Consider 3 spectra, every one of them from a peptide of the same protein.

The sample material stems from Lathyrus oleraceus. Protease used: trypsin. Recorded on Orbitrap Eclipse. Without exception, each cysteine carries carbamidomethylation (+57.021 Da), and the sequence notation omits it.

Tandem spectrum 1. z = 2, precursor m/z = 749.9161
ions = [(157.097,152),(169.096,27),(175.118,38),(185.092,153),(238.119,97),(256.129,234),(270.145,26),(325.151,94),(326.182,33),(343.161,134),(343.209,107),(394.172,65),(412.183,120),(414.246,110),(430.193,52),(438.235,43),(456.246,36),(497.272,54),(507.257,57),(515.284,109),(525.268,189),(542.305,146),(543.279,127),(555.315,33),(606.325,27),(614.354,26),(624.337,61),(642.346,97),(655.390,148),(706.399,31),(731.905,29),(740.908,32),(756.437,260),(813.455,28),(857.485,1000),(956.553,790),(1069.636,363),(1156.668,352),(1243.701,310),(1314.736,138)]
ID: SPASSLVTTIQAPAR [99%]
Fragment assignments: y1 (175.118); y3 (343.209); y4 (414.246); y5 (542.305); y6 (655.390); y7 (756.437); y8 (857.485); y9 (956.553); y10 (1069.636); y11 (1156.668); y12 (1243.701); y13 (1314.736); y14^2 (706.399); b2 (185.092); b3 (256.129); b4 (343.161); b5 (430.193); b6 (543.279); b7 (642.346); y3-NH3 (326.182); b3-H2O (238.119); b4-H2O (325.151); b5-H2O (412.183); b6-H2O (525.268); b7-H2O (624.337); a2 (157.097); a6 (515.284); a7 (614.354); p-H2O^2 (740.908); int. PA (169.096); int. PASSL (456.246); int. PASSLV (555.315)

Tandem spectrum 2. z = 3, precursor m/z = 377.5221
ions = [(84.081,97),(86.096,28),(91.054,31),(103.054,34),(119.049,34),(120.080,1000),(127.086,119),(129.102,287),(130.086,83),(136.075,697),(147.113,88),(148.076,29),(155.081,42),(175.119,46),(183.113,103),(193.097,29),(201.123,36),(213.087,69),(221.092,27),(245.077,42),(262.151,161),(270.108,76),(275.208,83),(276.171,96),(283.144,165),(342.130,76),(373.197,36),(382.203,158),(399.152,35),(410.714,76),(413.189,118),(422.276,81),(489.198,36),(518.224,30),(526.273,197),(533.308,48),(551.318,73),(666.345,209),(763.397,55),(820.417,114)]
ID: FYGPDEFKK [99%]
Fragment assignments: y1 (147.113); y2 (275.208); y3 (422.276); y4 (551.318); y5 (666.345); y6 (763.397); y6^2 (382.203); y7 (820.417); y7^2 (410.714); y1-H2O (129.102); y1-NH3 (130.086); y4-H2O (533.308); y6-H2O^2 (373.197); a2 (283.144); int. GP-CO (127.086); int. GP (155.081); int. YG-CO (193.097); int. PD (213.087); int. YG (221.092); int. DE (245.077); int. GPD (270.108); int. FK (276.171); int. PDE (342.130); int. GPDE (399.152); int. PDEF (489.198); imm(K-NH3) (84.081); imm(F) (120.080); imm(Y) (136.075)

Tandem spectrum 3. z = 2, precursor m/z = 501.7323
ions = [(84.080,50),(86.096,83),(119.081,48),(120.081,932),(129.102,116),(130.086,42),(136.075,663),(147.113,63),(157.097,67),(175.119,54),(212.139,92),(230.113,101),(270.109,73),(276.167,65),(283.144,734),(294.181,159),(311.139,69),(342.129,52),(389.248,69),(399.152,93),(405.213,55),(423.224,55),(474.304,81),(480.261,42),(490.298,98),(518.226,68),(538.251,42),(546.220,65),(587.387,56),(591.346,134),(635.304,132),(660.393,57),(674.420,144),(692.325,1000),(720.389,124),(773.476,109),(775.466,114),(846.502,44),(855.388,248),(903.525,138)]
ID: FYGPDEFK [99%]
Fragment assignments: y1 (147.113); y2 (294.181); y3 (423.224); y4 (538.251); y5 (635.304); y6 (692.325); y7 (855.388); b2 (311.139); y1-H2O (129.102); y1-NH3 (130.086); y3-H2O (405.213); a2 (283.144); int. GPD (270.109); int. PDE (342.129); int. GPDE (399.152); imm(K-NH3) (84.080); imm(F) (120.081); imm(Y) (136.075)

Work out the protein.
Large ribosomal subunit protein uL10c (KIW84_040229, A0A9D4X4R9, Pisum sativum).

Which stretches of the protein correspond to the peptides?
FYGPDEFK (171-178), FYGPDEFKK (171-179), SPASSLVTTIQAPAR (199-213).

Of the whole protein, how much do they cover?
They cover 10% of the protein, 24 of its 235 residues.